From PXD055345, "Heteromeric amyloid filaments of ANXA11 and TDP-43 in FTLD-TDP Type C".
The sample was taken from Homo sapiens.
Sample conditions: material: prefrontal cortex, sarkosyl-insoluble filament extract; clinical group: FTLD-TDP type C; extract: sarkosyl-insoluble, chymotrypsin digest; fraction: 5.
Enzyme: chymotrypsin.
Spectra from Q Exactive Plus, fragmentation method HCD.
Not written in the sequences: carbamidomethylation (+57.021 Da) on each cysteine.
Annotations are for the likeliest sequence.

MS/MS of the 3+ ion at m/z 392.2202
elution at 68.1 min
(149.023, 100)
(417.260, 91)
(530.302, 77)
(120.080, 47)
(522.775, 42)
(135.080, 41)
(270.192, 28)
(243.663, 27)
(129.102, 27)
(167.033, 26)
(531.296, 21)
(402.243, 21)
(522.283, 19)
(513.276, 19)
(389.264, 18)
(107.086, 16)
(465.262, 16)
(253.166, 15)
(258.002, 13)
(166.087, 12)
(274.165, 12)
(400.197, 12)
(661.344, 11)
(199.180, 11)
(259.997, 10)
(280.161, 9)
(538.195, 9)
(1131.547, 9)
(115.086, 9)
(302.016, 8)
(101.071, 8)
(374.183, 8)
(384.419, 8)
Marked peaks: y3 +RNL at 402.24 | y4 +Q at 530.30 | y5 +M at 661.34 | y8++ +RFP at 531.30 | b2 +IR at 270.19 | b3 +F at 417.26 | b7++ at 465.26 | b8++ +N at 522.28 | y4-NH3 at 513.28 | y8-NH3++ at 522.78 | b2-NH3 at 253.17 | a3 at 389.26 | imm. Q at 101.07 | imm. F at 120.08
Peptide call: IRFPMQRNL
Confidence: 0.99
Calculated mass: 1173.6441 Da
Mass error: -4.5 ppm
Cleavages seen: 8 of 8
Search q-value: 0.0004
From protein: Aldo-keto reductase family 1 member B1 (AKR1B1, P15121)